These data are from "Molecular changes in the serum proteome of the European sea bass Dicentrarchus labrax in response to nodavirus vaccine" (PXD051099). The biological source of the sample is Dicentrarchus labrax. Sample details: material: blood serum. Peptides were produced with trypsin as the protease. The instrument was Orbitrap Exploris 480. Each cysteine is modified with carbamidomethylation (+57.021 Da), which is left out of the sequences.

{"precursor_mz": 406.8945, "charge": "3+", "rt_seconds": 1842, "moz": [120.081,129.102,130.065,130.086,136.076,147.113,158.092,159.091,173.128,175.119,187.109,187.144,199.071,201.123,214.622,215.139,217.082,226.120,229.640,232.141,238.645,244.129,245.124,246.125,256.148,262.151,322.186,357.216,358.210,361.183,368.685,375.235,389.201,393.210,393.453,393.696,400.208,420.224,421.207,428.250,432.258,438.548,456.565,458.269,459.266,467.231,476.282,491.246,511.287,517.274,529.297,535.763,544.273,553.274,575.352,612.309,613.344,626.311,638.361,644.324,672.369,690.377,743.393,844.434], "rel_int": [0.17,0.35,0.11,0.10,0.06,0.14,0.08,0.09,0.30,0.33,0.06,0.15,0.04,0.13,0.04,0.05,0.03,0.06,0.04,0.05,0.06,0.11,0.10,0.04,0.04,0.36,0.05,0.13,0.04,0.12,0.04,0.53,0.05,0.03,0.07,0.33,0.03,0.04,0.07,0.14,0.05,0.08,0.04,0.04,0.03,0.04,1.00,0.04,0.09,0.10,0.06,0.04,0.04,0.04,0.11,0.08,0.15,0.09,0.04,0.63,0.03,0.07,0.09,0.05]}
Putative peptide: KDIATDVTLSR, probability 99%
Error: +0.1 ppm
Share of listed intensity explained: 64%
Cleavages seen: 9 of 10
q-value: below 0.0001
Order taken from the database: K1-D2
Assigned peaks:
  175.119 y1 +R
  262.151 y2 +S
  375.235 y3 +L
  476.282 y4 +T
  238.645 y4++
  575.352 y5 +V
  690.377 y6 +D
  244.129 b2 +KD
  357.216 b3 +I
  428.250 b4 +A
  529.297 b5 +T
  644.324 b6 +D
  743.393 b7 +V
  844.434 b8 +T
  158.092 y1-NH3
  245.124 y2-NH3
  358.210 y3-NH3
  458.269 y4-H2O
  229.640 y4-H2O++
  672.369 y6-H2O
  226.120 b2-H2O
  511.287 b5-H2O
  256.148 b5-H2O++
  626.311 b6-H2O
  173.128 int(VT-CO)
  187.144 int(TL-CO)
  199.071 int(TD-H2O)
  201.123 int(VT)
  215.139 int(TL)
  217.082 int(TD)